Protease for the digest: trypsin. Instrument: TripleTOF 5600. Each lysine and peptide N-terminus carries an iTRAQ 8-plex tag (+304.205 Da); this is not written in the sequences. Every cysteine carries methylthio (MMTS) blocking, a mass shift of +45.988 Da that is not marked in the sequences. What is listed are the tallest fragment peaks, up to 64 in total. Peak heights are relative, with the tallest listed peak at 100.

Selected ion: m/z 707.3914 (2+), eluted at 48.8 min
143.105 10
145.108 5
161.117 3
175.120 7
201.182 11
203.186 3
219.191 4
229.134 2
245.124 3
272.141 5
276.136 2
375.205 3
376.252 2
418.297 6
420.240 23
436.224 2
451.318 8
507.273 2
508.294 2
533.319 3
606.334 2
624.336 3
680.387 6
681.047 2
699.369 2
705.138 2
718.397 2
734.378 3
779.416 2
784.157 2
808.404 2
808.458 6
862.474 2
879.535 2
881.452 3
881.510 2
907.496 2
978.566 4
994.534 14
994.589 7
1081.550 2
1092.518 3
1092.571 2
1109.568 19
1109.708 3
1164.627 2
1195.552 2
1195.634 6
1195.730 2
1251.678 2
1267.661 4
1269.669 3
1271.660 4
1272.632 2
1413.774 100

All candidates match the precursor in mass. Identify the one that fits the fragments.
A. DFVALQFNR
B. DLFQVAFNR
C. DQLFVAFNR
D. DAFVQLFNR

The answer is B, DLFQVAFNR.

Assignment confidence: 0.99
Peaks accounted for: 175.12: y1 | 272.14: y2-NH3 | 420.24: b1 | 436.22: y3 | 507.27: y4 | 533.32: b2 | 606.33: y5 | 680.39: b3 | 808.46: b4 | 881.45: y7 | 978.57: b6 | 994.53: y8 | 1413.77: p